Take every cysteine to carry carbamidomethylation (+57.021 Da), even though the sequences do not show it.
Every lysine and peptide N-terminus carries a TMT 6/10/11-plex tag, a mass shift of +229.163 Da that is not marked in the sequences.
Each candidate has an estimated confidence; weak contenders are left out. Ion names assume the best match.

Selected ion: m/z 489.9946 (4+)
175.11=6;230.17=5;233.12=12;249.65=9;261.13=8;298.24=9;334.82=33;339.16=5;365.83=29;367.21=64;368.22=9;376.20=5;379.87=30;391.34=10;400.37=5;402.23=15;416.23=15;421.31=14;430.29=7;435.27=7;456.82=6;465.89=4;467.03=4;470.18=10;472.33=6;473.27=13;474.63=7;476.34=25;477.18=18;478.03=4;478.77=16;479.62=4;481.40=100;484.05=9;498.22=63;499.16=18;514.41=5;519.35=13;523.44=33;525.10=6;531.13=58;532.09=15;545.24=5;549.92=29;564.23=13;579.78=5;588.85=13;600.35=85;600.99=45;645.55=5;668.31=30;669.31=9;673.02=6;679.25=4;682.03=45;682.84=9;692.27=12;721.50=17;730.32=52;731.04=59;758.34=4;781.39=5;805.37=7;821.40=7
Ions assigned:
175.11 → y1
249.65 → b2++
298.24 → b3++
334.82 → y5++
339.16 → a1
367.21 → b1
368.22 → b1 iso1
379.87 → b4++
391.34 → y6++
402.23 → y3
430.29 → b5++
456.82 → y7++
498.22 → b2
499.16 → b2 iso1
523.44 → b7++
531.13 → y4 or y13+++
549.92 → y9++
579.78 → b8-H2O++
588.85 → b8++
600.35 → y10++
668.31 → y5
669.31 → y5 iso1
682.03 → y11++
721.50 → y12-H2O++
730.32 → y12++
758.34 → b4
781.39 → y6
Sequences that fit: {"HMPYTDAMIHEVQR": 0.99}
Elemental formula: C82[13C]4H134N23[15N]O24S2
Error: -2.8 ppm
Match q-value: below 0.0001
Neutral mass: 1955.949 Da

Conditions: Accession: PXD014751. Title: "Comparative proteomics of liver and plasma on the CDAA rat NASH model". Sample origin: Rattus norvegicus. Proteolysis: trypsin. Measured on Orbitrap Fusion Lumos (CID). Low-resolution MS/MS; allow 0.5 m/z on fragment masses.